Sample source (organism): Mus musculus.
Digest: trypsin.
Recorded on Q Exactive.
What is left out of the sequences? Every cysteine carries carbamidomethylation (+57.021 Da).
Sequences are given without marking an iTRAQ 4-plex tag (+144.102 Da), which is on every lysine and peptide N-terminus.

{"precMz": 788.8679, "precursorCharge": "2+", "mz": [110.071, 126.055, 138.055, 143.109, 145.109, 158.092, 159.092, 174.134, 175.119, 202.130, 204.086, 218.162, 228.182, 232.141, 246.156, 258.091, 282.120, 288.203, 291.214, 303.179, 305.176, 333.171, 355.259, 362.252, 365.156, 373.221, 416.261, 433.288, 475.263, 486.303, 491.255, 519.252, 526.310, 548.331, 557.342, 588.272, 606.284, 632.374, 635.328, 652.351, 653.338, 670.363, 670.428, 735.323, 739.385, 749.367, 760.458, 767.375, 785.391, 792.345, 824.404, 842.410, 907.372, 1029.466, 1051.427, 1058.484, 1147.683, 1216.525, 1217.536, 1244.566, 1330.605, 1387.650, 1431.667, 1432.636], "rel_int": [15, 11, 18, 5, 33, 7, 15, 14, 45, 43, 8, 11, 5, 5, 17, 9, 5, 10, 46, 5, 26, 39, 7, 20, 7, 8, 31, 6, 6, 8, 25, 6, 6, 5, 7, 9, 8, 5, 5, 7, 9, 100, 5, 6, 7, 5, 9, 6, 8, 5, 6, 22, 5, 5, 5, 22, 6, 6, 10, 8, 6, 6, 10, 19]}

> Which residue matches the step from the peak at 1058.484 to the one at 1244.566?
The distance between the peaks is 186.082, which fits the residue mass of tryptophan (W), 186.079.

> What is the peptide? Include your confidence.
GMWSEGN(+0.98)GSHTIR
How sure: 99%

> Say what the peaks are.
y1+: 175.119
y2+: 288.203
y4+: 526.310
y6+: 670.363
y7+: 785.391
y8+: 842.410
y10+: 1058.484
y11+: 1244.566
b1+: 202.130
b2+: 333.171
b3+: 519.252
b4+: 606.284
b5+: 735.323
b6+: 792.345
b7+: 907.372
b9+: 1051.427
y1-NH3+: 158.092
y6-H2O+: 652.351
y6-NH3+: 653.338
y7-H2O+: 767.375
y8-H2O+: 824.404
b4-H2O+: 588.272
a1+: 174.134
a2+: 305.176
a3+: 491.255
internal-GSH: 282.120
Imm-H: 110.071
Imm-W: 159.092
whole tag: 145.109

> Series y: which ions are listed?
y1, y2, y4, y6, y7, y8, y10 and y11.

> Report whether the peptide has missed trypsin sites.
Zero.

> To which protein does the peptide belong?
Staphylococcal nuclease domain-containing protein 1 (Snd1, Q78PY7), residues 162 to 174.

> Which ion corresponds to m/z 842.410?
m/z 842.410 = y8+; the last 8 residues (GNGSHTIR), charge 1+.